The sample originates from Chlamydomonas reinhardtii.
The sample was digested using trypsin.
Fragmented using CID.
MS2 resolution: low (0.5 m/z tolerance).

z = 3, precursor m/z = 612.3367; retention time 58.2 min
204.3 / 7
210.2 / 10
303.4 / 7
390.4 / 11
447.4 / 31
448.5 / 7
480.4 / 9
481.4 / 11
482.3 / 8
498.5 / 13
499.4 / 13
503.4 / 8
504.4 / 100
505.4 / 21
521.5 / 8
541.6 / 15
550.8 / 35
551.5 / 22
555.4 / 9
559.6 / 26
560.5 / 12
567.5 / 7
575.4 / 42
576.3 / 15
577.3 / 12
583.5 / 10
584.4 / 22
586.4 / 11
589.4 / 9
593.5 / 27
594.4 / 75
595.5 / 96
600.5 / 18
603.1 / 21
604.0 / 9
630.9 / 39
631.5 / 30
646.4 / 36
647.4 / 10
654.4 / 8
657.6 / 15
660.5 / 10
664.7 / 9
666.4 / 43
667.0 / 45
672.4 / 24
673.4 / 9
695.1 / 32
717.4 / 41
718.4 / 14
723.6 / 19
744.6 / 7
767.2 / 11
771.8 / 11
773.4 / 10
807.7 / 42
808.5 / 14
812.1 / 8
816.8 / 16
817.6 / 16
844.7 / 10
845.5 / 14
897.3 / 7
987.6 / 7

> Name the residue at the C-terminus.
K (lysine).

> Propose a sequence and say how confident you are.
TTLTAAITMTLAAAGGSVGK (0.99)

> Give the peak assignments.
204.3 -> y2 | 303.4 -> y3 | 390.4 -> y4 | 447.4 -> y5 | 448.5 -> y5 isotope | 503.4 -> b10 2+ | 504.4 -> y6 | 505.4 -> y6 isotope | 550.8 -> b11-H2O 2+ | 575.4 -> y7 | 576.3 -> y7 isotope | 586.4 -> b12-H2O 2+ | 595.5 -> b12 2+ | 630.9 -> b13 2+ | 646.4 -> y8 | 647.4 -> y8 isotope | 654.4 -> b7-H2O | 657.6 -> b14-H2O 2+ | 666.4 -> b14 2+ | 672.4 -> b7 | 673.4 -> b7 isotope | 695.1 -> b15 2+ | 717.4 -> y9 | 718.4 -> y9 isotope | 723.6 -> b16 2+ | 767.2 -> b17 2+ | 807.7 -> b18-H2O 2+ | 816.8 -> b18 2+ or y18 2+ | 987.6 -> b10-H2O

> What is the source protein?
Elongation factor Tu, chloroplastic (tufA, P17746), residues 26 to 45.

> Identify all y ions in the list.
y2, y3, y4, y5, y6, y7, y8 and y9.